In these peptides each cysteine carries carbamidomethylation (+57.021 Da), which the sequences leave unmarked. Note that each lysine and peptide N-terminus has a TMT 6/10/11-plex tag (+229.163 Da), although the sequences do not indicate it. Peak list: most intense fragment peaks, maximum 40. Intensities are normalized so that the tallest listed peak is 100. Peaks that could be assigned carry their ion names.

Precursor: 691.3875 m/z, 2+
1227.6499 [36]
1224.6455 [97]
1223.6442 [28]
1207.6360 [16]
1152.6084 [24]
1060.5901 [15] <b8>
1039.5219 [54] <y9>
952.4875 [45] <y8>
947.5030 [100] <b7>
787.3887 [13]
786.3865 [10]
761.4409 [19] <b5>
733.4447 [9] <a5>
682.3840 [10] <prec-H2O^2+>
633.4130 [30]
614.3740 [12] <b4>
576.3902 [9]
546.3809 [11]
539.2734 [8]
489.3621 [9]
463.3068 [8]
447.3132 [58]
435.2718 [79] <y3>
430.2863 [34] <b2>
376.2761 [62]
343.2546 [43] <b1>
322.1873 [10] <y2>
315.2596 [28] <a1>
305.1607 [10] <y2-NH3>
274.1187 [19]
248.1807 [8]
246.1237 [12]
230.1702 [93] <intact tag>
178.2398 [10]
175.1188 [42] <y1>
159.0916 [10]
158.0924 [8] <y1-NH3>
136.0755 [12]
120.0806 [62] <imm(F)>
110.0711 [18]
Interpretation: LSPSFADLFR
Confidence: firm
Calculated mass: 1380.7604 Da | Error: +0.0 ppm | Matched intensity: 57% | Bonds covered: 7 of 9

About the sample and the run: The sample originates from Felis catus. Recorded for this sample: material: kidney medulla. enzyme=trypsin. Recorded on Orbitrap Fusion Lumos.